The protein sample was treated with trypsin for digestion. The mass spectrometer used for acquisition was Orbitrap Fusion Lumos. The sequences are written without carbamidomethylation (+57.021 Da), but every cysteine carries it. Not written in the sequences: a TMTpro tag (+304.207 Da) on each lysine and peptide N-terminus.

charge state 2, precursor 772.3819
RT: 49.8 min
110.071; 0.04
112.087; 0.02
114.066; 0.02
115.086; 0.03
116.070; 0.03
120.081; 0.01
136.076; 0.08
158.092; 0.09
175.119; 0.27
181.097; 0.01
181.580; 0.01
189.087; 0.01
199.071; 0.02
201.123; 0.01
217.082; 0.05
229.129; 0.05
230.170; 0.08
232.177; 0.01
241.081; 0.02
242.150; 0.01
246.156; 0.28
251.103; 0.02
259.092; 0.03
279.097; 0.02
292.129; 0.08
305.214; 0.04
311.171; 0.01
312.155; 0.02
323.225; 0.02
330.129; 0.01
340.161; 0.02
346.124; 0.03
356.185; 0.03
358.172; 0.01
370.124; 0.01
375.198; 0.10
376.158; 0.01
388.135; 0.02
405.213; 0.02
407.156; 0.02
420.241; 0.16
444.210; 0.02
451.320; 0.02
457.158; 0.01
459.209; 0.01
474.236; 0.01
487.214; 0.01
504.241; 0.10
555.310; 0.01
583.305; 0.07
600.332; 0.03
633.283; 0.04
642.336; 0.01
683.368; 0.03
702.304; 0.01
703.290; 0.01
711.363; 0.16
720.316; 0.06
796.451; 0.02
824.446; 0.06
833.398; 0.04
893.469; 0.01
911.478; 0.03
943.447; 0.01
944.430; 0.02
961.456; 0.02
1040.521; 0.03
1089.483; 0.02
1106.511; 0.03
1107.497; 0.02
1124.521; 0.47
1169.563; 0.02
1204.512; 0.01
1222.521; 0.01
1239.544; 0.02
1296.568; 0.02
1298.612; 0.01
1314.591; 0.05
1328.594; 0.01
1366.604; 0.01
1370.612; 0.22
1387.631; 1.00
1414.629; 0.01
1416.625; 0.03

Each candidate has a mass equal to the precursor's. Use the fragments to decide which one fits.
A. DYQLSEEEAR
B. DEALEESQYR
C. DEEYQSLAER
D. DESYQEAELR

It is A, DYQLSEEEAR. In terms of matched b and y ions, the counts are 17 for A, 3 for B, 5 for C and 3 for D.

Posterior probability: 99%
Annotation:
112.087,R-NH3 immonium
136.076,Y immonium
158.092,y1-NH3
175.119,y1
189.087,int SE-CO
199.071,int SE-H2O
201.123,int LS
217.082,int SE
229.129,y2-NH3
241.081,int EE-H2O
242.150,int QL
246.156,y2
259.092,int EE
292.129,int YQ
305.214,whole tag
330.129,int EEA
346.124,int SEE
358.172,y3-NH3
370.124,int EEE-H2O
375.198,y3
388.135,int EEE
405.213,int YQL
420.241,b1
459.209,int LSEE
487.214,y4-NH3
504.241,y4
555.310,a2
583.305,b2
633.283,y5
683.368,a3
702.304,y6-H2O
703.290,y6-NH3
711.363,b3
720.316,y6
796.451,a4
824.446,b4
833.398,y7
893.469,b5-H2O
911.478,b5
943.447,y8-H2O
944.430,y8-NH3
961.456,y8
1040.521,b6
1106.511,y9-H2O
1107.497,y9-NH3
1124.521,y9
1169.563,b7
1298.612,b8